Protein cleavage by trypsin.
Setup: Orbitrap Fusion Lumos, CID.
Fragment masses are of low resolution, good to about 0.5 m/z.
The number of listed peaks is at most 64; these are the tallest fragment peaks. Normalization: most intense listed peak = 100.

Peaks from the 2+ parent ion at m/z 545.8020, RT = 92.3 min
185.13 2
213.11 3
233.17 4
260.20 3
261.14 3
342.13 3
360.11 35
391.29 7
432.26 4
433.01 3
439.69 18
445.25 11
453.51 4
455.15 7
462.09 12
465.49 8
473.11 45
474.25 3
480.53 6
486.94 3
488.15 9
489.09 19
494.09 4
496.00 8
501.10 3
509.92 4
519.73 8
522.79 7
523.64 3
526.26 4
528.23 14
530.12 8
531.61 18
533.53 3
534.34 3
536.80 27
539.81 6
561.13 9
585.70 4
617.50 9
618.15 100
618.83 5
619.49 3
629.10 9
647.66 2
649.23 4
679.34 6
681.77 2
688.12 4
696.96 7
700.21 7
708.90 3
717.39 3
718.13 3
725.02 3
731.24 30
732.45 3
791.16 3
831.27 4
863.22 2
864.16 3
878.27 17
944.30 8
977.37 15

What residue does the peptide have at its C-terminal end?
Lysine, symbol K.

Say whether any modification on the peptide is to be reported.
No, there is none to report.

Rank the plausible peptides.
DPFLGVAMLK
Conf.: very strong

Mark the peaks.
360.11 = b3 | 439.69 = y8^2 | 455.15 = b4-18 | 462.09 = y4 | 473.11 = b4 | 474.25 = b4 iso1 | 488.15 = y9^2 | 530.12 = b5 | 536.80 = precursor-18^2 | 561.13 = y5 | 618.15 = y6 | 629.10 = b6 | 700.21 = b7 | 731.24 = y7 | 831.27 = b8 | 878.27 = y8 | 944.30 = b9

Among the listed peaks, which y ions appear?
y4, y5, y6, y7, y8 and y9.

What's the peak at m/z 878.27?
Identity of m/z 878.27: y8 - the last 8 residues (FLGVAMLK), charge 1+.

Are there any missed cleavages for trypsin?
None.

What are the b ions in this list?
b3, b4, b5, b6, b7, b8 and b9.